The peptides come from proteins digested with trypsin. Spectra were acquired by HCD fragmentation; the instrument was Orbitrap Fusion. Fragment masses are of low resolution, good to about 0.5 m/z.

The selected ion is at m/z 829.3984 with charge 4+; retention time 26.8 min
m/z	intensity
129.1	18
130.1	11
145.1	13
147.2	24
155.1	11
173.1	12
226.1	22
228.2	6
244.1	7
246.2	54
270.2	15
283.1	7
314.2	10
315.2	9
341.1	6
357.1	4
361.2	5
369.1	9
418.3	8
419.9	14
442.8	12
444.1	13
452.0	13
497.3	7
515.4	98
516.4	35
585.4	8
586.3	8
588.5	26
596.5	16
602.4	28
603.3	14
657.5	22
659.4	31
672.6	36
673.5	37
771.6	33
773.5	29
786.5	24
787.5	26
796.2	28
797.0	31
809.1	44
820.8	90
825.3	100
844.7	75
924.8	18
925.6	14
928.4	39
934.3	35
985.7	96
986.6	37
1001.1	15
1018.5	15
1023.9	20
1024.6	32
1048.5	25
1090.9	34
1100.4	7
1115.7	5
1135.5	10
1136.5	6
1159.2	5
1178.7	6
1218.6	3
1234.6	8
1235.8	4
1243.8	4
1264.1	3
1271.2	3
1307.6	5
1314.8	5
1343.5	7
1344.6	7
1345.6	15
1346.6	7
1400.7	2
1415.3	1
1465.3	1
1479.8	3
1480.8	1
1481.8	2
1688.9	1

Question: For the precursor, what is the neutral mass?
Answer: The m/z less the proton mass (1.00728), all multiplied by 4, is 3313.564 Da.

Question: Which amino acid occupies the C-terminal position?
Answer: Lysine [K].

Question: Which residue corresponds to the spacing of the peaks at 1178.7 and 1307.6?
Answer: Peak-to-peak difference 128.9; matches glutamate (E), residue mass 129.0.

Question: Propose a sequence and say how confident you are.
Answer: ATAAEVLKHQEETAHAPGQPLHC[+47.9847]STGSPGDVK (prob. 85%); or something else (prob. 15%)

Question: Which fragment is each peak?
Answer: y(1) (147.2) | y(2) (246.2) | y(3) (361.2) | y(4) (418.3) | y(5) (515.4) | y(6) (602.4) | y(7) (659.4) | y(11) (1135.5) | y(13) (1345.6) | y(13)^2 (673.5) | y(26)^3 (924.8) | y(28)^3 (1001.1) | y(29)^3 (1024.6) | y(30)^3 (1048.5) | b(2) (173.1) | b(3) (244.1) | b(11) (1178.7) | b(12) (1307.6) | b(14) (1479.8) | b(15)^2 (809.1) | b(19)^2 (985.7) | b(19)^3 (657.5) | b(21)^2 (1090.9) | b(22)^2 (1159.2) | b(23)^2 (1234.6) | b(27)^2 (1400.7) | b(27)^3 (934.3) | b(30)^3 (1023.9) | y(1)-18 (129.1) | y(2)-18 (228.2) | y(5)-18 (497.3) | y(6)-17 (585.4) | b(2)-18 (155.1) | b(3)-18 (226.1) | a(2) (145.1) | b(16)^2 or y(24)^3 (844.7) | p-18^4 (825.3) | y(5) M+1 (516.4) | y(6) M+1 (603.3) | y(11) M+1 (1136.5) | y(13) M+1 (1346.6) | b(14) M+1 (1480.8)

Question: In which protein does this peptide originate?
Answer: Sickle tail protein (Skt, A2AQ25), residues 843 to 874 (not unique: other genes encoding it, 1).

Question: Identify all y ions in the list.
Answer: y1, y2, y3, y4, y5, y6, y7, y11, y13, y26, y28, y29 and y30.